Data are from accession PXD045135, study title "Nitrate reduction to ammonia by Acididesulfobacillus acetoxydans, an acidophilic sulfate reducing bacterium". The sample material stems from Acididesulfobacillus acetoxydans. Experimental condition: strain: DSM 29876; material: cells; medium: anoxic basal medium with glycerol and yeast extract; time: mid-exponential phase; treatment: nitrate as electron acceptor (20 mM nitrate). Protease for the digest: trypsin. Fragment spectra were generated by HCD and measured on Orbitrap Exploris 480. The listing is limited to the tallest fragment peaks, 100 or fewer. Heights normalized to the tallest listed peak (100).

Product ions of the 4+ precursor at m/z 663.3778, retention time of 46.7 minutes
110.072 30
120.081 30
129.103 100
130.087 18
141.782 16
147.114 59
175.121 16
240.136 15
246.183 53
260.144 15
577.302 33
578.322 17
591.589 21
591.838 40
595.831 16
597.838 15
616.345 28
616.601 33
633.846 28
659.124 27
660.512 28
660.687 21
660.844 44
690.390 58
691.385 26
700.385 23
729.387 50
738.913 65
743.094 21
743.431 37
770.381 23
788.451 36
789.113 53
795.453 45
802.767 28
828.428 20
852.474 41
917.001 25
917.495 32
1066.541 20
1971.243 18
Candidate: STVHKDVTERLPLINEKLAMEVK, probable
Mods: none; Molecular formula: C116H200N32O36S; Monoisotopic mass: 2649.4524 Da; Bond coverage: 10 of 22; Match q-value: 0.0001; Species: Acididesulfobacillus acetoxydans; Observed mass: 2649.482 Da; Residues the ladder does not order: S1-V3, H4-L11, P12-L13, A19-E21
Labelled peaks: y1-H2O at 129.103 | b13 2+ at 738.913 | y1 at 147.114 | y6 at 690.390 | y2 at 246.183 | b14 2+ at 795.453 | b15 2+ at 852.474 | y20 4+ iso1 at 591.838 | y20 3+ at 788.451 | y5 at 577.302 | b16 2+ iso1 at 917.495 | immonium H at 110.072 | b11 2+ at 633.846 | p-NH3 4+ at 659.124 | b16 2+ at 917.001 | y20 4+ at 591.589 | y1-NH3 at 130.087